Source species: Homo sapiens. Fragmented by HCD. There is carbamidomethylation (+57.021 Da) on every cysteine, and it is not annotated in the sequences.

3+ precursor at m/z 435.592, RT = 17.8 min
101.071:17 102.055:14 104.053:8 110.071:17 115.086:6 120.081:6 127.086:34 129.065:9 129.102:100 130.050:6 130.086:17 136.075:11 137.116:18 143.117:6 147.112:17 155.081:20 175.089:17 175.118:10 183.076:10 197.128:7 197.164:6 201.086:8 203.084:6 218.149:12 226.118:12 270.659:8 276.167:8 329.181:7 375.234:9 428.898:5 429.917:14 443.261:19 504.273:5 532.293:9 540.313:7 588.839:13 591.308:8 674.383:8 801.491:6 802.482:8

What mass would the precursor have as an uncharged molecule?
(m/z − 1.00728) × 3 = 1303.754 Da.

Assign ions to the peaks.
147.112 y1, 218.149 y2, 674.383 y6, 802.482 y7, 532.293 y9^2, 588.839 y10^2, 129.102 y1-18, 130.086 y1-17, 329.181 y3-17, 429.917 precursor-17^3, 101.071 imm Q, 102.055 imm E, 120.081 imm F

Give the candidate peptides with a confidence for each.
KLNFKEKAQAK
Estimated confidence: 99%

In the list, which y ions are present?
y1, y2, y6, y7, y9 and y10.

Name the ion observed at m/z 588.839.
The ion y10^2 accounts for m/z 588.839: the last 10 residues (LNFKEKAQAK), charge 2+.

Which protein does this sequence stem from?
Microtubule-associated protein 4 (MAP4, P27816), residues 1060 to 1070.